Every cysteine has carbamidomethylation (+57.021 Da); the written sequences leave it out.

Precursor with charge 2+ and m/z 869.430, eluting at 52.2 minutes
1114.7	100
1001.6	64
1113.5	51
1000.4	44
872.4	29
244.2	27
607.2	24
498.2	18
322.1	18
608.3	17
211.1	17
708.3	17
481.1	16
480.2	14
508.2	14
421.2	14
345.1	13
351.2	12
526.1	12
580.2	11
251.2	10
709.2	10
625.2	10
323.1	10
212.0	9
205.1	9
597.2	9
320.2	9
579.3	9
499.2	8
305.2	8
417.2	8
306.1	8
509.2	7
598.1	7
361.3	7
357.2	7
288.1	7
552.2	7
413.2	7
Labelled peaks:
m/z 1113.5: y9
m/z 1000.4: y8
m/z 607.2: y5 or b6-H2O
m/z 498.2: a5
m/z 322.1: y2
m/z 708.3: y6
m/z 508.2: b5-H2O
m/z 421.2: y3
m/z 345.1: b4-H2O
m/z 526.1: b5
m/z 625.2: b6
m/z 205.1: b2
m/z 597.2: a6
m/z 305.2: y2-NH3
m/z 306.1: b3
m/z 288.1: b3-H2O
First choice: FGTGYVIEYTGEVFR (near certain, 99%)
Calculated monoisotopic mass: 1736.8410 Da; Explained intensity: 39%; Bond coverage: 8 of 14; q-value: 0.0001; Species: Bacillus subtilis; Precursor neutral mass: 1736.845 Da; Order not fixed by the main ion series: F1-G2, G4-Y5, E8-Y9, T10-E12, F14-R15

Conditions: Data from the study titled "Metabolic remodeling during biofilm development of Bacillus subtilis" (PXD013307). Taxon: Bacillus subtilis subsp. subtilis NCIB 3610 = ATCC 6051 = DSM 10. Proteolysis was carried out with trypsin. Peptide fragmentation: HCD. Expect fragment mass errors of up to 0.5 m/z.